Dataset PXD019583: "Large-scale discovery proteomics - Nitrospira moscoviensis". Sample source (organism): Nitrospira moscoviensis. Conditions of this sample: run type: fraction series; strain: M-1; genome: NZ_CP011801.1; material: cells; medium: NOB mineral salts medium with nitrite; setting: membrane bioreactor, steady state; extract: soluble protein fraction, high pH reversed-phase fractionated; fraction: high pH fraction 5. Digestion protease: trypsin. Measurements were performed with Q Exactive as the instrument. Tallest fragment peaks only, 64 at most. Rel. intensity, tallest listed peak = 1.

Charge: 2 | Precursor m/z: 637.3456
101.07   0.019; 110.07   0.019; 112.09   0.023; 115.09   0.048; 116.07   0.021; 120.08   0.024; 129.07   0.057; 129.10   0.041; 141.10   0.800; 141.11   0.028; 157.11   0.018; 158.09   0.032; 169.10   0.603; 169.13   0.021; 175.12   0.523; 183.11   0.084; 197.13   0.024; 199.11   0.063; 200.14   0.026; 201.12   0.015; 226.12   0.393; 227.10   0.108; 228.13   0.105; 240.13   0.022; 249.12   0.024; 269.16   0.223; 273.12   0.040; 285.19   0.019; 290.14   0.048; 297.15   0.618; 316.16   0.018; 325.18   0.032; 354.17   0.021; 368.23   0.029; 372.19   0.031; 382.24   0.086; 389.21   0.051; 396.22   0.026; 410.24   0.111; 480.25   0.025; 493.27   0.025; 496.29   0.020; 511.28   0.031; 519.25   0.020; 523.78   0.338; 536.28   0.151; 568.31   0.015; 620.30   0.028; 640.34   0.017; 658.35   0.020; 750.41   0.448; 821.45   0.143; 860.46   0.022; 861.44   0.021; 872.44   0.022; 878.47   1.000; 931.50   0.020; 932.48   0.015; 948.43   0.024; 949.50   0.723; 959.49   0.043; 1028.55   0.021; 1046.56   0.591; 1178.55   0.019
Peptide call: AGVPAGAITFVDR (99%)
Formula: C57H92N16O17
Mass error: -4.7 ppm
Intensity explained: 87%
Bonds covered: 10 of 12
From protein: Gamma-glutamyl phosphate reductase (proA, A0A0K2GFW8)
Protein's organism: Nitrospira moscoviensis
Observed mass: 1272.677 Da
Order taken from the database: A1-G2, I8-T9
Matched peaks:
101.07   0.019 (a2); 110.07   0.019 (?); 112.09   0.023 (immonium R-17); 115.09   0.048 (?); 116.07   0.021 (?); 120.08   0.024 (immonium F); 129.07   0.057 (b2); 129.10   0.041 (?); 141.10   0.800 (int(PA-28)); 141.11   0.028 (?); 157.11   0.018 (y1-18); 158.09   0.032 (y1-17); 169.10   0.603 (int(PA)); 169.13   0.021 (int(VP-28)); 175.12   0.523 (y1); 183.11   0.084 (?); 197.13   0.024 (int(VP)); 199.11   0.063 (?); 200.14   0.026 (a3); 201.12   0.015 (?); 226.12   0.393 (int(PAG)); 227.10   0.108 (?); 228.13   0.105 (b3); 240.13   0.022 (?); 249.12   0.024 (int(TF)); 269.16   0.223 (?); 273.12   0.040 (y2-17); 285.19   0.019 (?); 290.14   0.048 (y2); 297.15   0.618 (int(PAGA)); 316.16   0.018 (?); 325.18   0.032 (b4); 354.17   0.021 (?); 368.23   0.029 (a5); 372.19   0.031 (y3-17); 382.24   0.086 (?); 389.21   0.051 (y3); 396.22   0.026 (b5); 410.24   0.111 (int(PAGAI)); 480.25   0.025 (?); 493.27   0.025 (?); 496.29   0.020 (?); 511.28   0.031 (int(PAGAIT)); 519.25   0.020 (y4-17); 523.78   0.338 (y10^2); 536.28   0.151 (y4); 568.31   0.015 (?); 620.30   0.028 (y5-17); 640.34   0.017 (?); 658.35   0.020 (?); 750.41   0.448 (y6); 821.45   0.143 (y7); 860.46   0.022 (y8-18); 861.44   0.021 (y8-17); 872.44   0.022 (?); 878.47   1.000 (y8); 931.50   0.020 (y9-18); 932.48   0.015 (y9-17); 948.43   0.024 (?); 949.50   0.723 (y9); 959.49   0.043 (?); 1028.55   0.021 (y10-18); 1046.56   0.591 (y10); 1178.55   0.019 (?)